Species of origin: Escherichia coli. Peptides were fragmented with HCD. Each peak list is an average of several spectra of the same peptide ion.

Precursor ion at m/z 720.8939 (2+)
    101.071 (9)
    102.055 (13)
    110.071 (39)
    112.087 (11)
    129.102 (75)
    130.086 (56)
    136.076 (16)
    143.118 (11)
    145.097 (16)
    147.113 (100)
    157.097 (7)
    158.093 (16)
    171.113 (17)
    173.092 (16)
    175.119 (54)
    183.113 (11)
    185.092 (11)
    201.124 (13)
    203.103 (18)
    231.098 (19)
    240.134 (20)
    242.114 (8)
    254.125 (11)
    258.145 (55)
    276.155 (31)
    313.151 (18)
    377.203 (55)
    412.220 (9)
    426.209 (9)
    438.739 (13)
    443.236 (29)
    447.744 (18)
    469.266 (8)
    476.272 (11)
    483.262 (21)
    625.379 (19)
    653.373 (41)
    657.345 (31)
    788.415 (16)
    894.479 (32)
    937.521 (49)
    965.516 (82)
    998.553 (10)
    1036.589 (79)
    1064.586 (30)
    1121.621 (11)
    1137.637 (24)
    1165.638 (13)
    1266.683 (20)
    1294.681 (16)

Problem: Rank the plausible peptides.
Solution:
- TANRPLPSGAVTEK (prob. 99%)

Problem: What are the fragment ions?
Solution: 102.055 [immonium E], 112.087 [immonium R-NH3], 129.102 [y1-H2O], 130.086 [y1-NH3], 143.118 [internal AV-CO], 145.097 [a2], 147.113 [y1], 157.097 [internal PS-CO], 171.113 [internal AV], 173.092 [b2], 183.113 [internal VT-H2O], 185.092 [internal PS], 201.124 [internal VT], 203.103 [internal TE-CO], 231.098 [internal TE], 242.114 [internal PSG], 258.145 [y2-H2O], 276.155 [y2], 313.151 [internal PSGA], 377.203 [y3], 412.220 [internal PSGAV], 426.209 [b4-NH3], 438.739 [b9-H2O++], 443.236 [b4], 447.744 [b9++], 476.272 [y4], 483.262 [b10++], 625.379 [a6], 653.373 [b6], 788.415 [y8], 894.479 [b9], 937.521 [a10], 965.516 [b10], 998.553 [y10], 1036.589 [a11], 1064.586 [b11], 1137.637 [y11-NH3], 1165.638 [b12], 1266.683 [a13], 1294.681 [b13]

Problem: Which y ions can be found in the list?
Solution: y1, y2, y3, y4, y8 and y10.

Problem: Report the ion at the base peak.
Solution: The peak at m/z 147.113 is y1: the last residue (K), charge 1+.

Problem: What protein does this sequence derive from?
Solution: 4-hydroxybenzoate octaprenyltransferase (ubiA, P0AGK1), residues 81 to 94.

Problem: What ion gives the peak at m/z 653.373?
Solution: Ion: b6. m/z: 653.373. Corresponds to the first 6 residues (TANRPL), charge 1+.